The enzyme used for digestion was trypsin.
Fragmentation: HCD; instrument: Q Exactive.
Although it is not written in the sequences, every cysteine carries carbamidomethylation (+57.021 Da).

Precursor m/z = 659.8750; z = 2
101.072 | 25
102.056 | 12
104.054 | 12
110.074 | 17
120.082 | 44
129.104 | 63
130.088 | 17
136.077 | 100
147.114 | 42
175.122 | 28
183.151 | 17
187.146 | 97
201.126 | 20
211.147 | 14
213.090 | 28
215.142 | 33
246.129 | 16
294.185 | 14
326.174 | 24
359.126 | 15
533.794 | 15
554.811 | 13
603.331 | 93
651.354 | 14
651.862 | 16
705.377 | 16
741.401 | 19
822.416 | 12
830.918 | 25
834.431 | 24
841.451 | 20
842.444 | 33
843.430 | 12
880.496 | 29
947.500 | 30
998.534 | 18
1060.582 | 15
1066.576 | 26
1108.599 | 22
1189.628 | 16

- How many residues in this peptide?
  11 amino acid residues.

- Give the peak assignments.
  y1 +K at 147.114 | y2 +F at 294.185 | y7 at 880.496 | y9 +DI at 1108.599 | y10^2 +P at 603.331 | b2 +LP at 211.147 | b3 +D at 326.174 | y1-H2O at 129.104 | y1-NH3 at 130.088 | a2 at 183.151 | precursor-NH3^2 at 651.354 | Imm-E at 102.056 | Imm-F at 120.082

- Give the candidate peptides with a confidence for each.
  LPDITKDELFK, probability 99%

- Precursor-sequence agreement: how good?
  The calculated m/z equals 659.8663; accordingly, the error equals +13.2 ppm.

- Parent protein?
  Large ribosomal subunit protein uL15m (MRPL15, Q9P015), residues 244 to 254.